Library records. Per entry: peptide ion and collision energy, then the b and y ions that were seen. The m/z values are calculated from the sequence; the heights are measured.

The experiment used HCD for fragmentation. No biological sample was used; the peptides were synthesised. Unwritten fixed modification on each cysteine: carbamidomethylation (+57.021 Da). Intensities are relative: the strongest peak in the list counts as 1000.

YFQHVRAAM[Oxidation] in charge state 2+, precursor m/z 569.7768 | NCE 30
700.356=1000 y6
464.229=780 y4
828.414=700 y7
488.245=570 y8^2
563.297=490 y5
311.139=370 b2
414.711=340 y7^2
487.254=290 b8^2
350.682=260 y6^2
166.053=220 y1
439.198=170 b3
576.257=130 b4
451.735=120 b7^2
237.090=90 y2
416.217=90 b6^2
831.426=60 b6
308.127=50 y3

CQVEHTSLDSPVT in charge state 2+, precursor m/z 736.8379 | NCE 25
1157.489=1000 b10
316.187=920 y3
627.775=880 b11^2
677.309=550 b12^2
579.248=530 b10^2
1070.457=310 b9
403.219=240 y4
955.430=190 b8
289.096=140 b2
535.732=100 b9^2
718.362=100 y7
755.314=70 b6
120.066=60 y1
842.346=60 b7
388.165=40 b3
1184.579=40 y11
1353.610=40 b12
219.134=30 y2
517.208=30 b4
518.246=30 y5
631.330=30 y6

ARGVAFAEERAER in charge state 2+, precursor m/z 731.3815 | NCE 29
175.119=1000 y1
644.326=745 b12^2
1287.644=447 b12
802.421=245 b8
660.342=202 y5
531.300=138 y4
931.463=138 b9
228.146=128 b2
1234.617=117 y11
375.199=96 y3
617.812=96 y11^2
1158.601=85 b11
1078.528=53 y9
504.249=43 y8^2
579.804=43 b11^2
1087.564=43 b10
673.378=32 b7
695.863=32 y12^2
285.167=21 b3
455.272=21 b5
602.341=21 b6

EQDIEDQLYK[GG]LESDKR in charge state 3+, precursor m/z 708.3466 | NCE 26
819.410=1000 y12^2
933.466=640 y14^2
754.889=390 y11^2
875.952=210 y13^2
303.214=150 y2
747.400=110 y6
697.375=100 y10^2
634.315=80 y5
495.272=70 y7^2
576.804=70 y8^2
258.108=60 b2
633.346=60 y9^2
1152.601=60 y8
373.135=50 b3
505.273=50 y4
175.119=30 y1
486.219=20 b4
1265.685=10 y9

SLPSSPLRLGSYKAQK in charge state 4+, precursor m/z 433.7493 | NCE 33
717.907=1000 y13^2
630.875=640 y11^2
674.391=510 y12^2
201.123=290 b2
420.919=280 y11^3
511.291=260 y14^3
346.208=210 y3
147.113=200 y1
275.171=90 y2
449.930=90 y12^3
582.348=60 y10^2
474.303=50 y4
478.940=30 y13^3
525.806=30 y9^2
693.891=30 b13^2
781.420=30 y7
462.930=20 b13^3
637.367=20 y5
724.399=20 y6
894.504=20 y8
1260.742=20 y11
447.756=10 y8^2
529.295=10 b15^3

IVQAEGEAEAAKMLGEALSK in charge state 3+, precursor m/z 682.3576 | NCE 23
916.957=1000 y18^2
852.927=630 y17^2
213.160=280 b2
752.887=260 y15^2
817.409=230 y16^2
341.218=160 b3
966.491=100 y19^2
659.855=60 y13^2
412.255=50 b4
604.330=50 y6
541.298=40 b5
559.816=30 y11^2
848.455=30 y8
624.337=20 y12^2
717.414=20 y7
724.377=20 y14^2
234.145=10 y2
418.266=10 y4

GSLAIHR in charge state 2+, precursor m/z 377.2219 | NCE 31
496.299=1000 y4
175.119=510 y1
425.262=460 y3
312.178=270 y2
609.383=230 y5
305.195=110 y5^2
248.653=100 y4^2
258.145=100 b3
145.061=80 b2
329.182=60 b4
348.711=20 y6^2

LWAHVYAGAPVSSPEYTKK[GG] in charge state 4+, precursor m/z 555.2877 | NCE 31
440.232=1000 y6^2
969.494=940 b9
879.457=500 y6
653.362=380 y4
898.457=360 b8
485.251=260 b9^2
625.325=240 y10^2
490.298=220 y3
1053.521=210 y8
607.335=200 b5
782.404=190 y5
533.777=170 b10^2
389.251=150 y2
261.156=140 y1
483.748=120 y7^2
508.267=100 b4
770.398=100 b6
417.219=90 y10^3
966.489=90 y7
841.436=70 b7
300.171=50 b2
449.732=50 b8^2
583.311=40 b11^2
527.264=30 y8^2
626.827=30 b12^2
327.184=20 y4^2
421.221=20 b7^2
689.354=20 y12^2
1152.589=20 y9
1165.615=20 b11

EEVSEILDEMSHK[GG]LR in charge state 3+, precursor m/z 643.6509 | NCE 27
786.396=1000 y12^2
678.359=480 y10^2
621.817=440 y9^2
835.930=380 y13^2
742.880=320 y11^2
565.275=170 y8^2
259.092=150 b2
754.432=60 y5
1129.542=50 y8
507.761=40 y7^2
667.400=40 y4
885.472=40 y6
358.161=30 b3
443.240=30 y6^2
530.341=30 y3
1014.515=30 y7
175.119=20 y1
288.203=20 y2
900.451=20 y14^2
1242.626=20 y9
687.320=10 b6